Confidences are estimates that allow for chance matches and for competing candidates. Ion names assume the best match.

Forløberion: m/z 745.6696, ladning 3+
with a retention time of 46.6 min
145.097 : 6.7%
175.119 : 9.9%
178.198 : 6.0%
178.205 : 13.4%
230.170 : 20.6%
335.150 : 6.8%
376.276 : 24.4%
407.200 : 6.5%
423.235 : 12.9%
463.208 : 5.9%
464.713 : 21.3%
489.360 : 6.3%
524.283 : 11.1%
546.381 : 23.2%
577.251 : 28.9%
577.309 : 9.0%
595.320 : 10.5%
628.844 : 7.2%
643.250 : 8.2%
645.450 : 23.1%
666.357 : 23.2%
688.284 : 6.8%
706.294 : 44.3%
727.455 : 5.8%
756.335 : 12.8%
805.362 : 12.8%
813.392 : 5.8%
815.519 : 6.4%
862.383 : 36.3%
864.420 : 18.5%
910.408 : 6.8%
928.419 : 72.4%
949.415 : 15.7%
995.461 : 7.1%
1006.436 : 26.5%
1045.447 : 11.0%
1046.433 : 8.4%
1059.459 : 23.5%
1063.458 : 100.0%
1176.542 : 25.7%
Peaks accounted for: 145.097 a(2) | 175.119 y(1) | 335.150 y(2) | 407.200 b(8)(2+) | 423.235 b(4) | 463.208 y(3) | 464.713 b(9)(2+) | 524.283 b(5) | 577.251 y(4) | 577.309 b(6)-H2O | 595.320 b(6) | 666.357 b(7) | 688.284 y(5)-H2O | 706.294 y(5) | 805.362 y(6) | 813.392 b(8) | 862.383 y(7) | 864.420 b(9)-CH4SO | 910.408 b(9)-H2O | 928.419 b(9) | 949.415 y(8) | 995.461 b(10)-CH4SO | 1006.436 y(9) | 1045.447 y(10)-H2O | 1046.433 y(10)-NH3 | 1059.459 b(10) | 1063.458 y(10) | 1176.542 y(11)
Assignment: TAIHTAAM(ox)DMLGGSGVENQC(cam)R, very strong, 99%
Modifications: oxidation on M8 and carbamidomethylation on C20; Theoretical neutral mass: 2233.9878 Da; Precursor error: -0.4 ppm; Intensity explained: 79%; Cleavages seen: 17 of 20; Observed mass: 2233.987 Da

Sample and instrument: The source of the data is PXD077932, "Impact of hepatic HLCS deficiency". Source species: Mus musculus. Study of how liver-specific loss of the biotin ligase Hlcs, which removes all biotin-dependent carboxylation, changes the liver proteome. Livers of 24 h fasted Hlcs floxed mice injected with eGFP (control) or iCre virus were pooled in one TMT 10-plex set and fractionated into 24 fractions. The proteins underwent trypsin digestion. Mass spectrometer: Orbitrap Fusion Lumos. Fragmentation method: HCD.